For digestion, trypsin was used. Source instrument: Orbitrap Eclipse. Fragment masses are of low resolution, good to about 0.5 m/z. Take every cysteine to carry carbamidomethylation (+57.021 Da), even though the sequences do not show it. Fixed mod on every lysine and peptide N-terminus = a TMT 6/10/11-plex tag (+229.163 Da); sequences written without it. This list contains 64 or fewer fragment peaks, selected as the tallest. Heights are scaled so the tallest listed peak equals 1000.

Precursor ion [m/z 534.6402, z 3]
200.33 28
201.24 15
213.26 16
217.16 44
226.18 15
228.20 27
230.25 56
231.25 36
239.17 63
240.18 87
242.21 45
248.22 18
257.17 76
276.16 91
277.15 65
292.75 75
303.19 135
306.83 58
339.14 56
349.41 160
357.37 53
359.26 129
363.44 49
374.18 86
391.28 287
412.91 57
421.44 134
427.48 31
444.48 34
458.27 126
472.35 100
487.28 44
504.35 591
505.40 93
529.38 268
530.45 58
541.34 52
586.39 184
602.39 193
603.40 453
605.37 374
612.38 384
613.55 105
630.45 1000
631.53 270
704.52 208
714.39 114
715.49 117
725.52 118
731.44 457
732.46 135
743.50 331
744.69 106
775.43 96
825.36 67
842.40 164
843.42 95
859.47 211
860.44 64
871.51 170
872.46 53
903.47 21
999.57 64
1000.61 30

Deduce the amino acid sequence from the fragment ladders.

With m/z 534.6402 and charge 3+, the precursor has a neutral mass of 1600.899 Da.

Reading from the C-terminal end, the y series starts at water plus a proton (19.018):
y 391.28: +372.26 = possibly W + W
y 504.35: +113.07 = L/I
y 603.40: +99.05 = V
y 731.44: +128.04 = Q
y 859.47: +128.03 = Q
Step from the last y ion to MH+: 742.44 = possibly K(+229.16) + R, after taking off the terminal +229.16

We read the b series from the N-terminus, starting from a proton (1.007):
b1 359.26: +358.25 = E with the terminal +229.16
b2 472.35: +113.09 = L/I
b3 529.38: +57.03 = G
b4 630.45: +101.07 = T
b5 743.50: +113.05 = L/I
b6 871.51: +128.01 = Q
b7 999.57: +128.06 = Q

That gives ELGTLQQVL[gap 372.26]; these steps do not settle the rest. L is written for L/I.

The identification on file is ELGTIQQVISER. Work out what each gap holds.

372.26: SER, 372.176 by calculation
Calculated mass 1600.899 Da; observed 1600.899 Da.

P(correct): 99%
Fragment ions:
ion	m/z
y(3) +SER	391.28
y(4) +I	504.35
y(5) +V	603.40
y(6) +Q	731.44
y(7) +Q	859.47
b(1) +E	359.26
b(2) +L	472.35
b(3) +G	529.38
b(4) +T	630.45
b(5) +I	743.50
b(6) +Q	871.51
b(7) +Q	999.57
y(3)-NH3	374.18
y(5)-NH3	586.39
y(6)-H2O(2+)	357.37
y(7)-H2O(2+)	421.44
b(4)-H2O	612.38
b(5)-H2O	725.52
b(6)-H2O(2+)	427.48
a(4)	602.39
a(5)	715.49
b(11)(2+) or y(6)-NH3	714.39
y(4)+i	505.40
b(3)+i	530.45
b(4)-H2O+i	613.55
b(4)+i	631.53
y(6)+i	732.46
b(5)+i	744.69
y(7)+i	860.44
b(6)+i	872.46
b(7)+i	1000.61